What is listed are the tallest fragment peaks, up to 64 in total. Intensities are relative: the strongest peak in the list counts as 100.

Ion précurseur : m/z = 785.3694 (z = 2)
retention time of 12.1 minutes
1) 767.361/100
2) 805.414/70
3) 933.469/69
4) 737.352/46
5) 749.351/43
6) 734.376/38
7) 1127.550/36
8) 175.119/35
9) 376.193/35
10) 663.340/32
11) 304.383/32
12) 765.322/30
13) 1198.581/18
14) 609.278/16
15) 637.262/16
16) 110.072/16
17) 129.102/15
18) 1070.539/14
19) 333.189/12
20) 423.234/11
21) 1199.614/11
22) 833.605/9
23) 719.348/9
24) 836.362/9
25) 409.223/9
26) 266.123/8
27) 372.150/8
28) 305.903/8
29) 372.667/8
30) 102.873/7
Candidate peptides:
#1 AGDGAAGHQAASTVGGSR	very high, 99%
Mods: none | Matched intensity: 56% | Bonds covered: 9 of 17 | From protein: Protein transport protein Sec61 subunit beta (PCOR1329_LOCUS82854, A0ABN9Y6W6) | Measured neutral mass: 1568.724 Da | Cleavage: one end was not made by the enzyme
Annotation: {"175.119": "y1", "376.193": "y4", "663.340": "y7", "734.376": "y8", "805.414": "y9", "933.469": "y10", "1070.539": "y11", "1127.550": "y12", "1198.581": "y13", "372.150": "b5", "637.262": "b8", "765.322": "b9", "836.362": "b10", "266.123": "int. HQ", "110.072": "immonium H"}

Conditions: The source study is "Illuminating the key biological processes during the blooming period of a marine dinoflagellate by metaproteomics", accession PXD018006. Source organism: Prorocentrum donghaiense. Experimental condition: material: cells (field phytoplankton); setting: coastal sea, dinoflagellate bloom area; extract: tryptic peptides, high-pH reversed-phase fraction. Enzymatic digestion was performed using trypsin. Mass spectrometer Q Exactive HF, fragmentation HCD.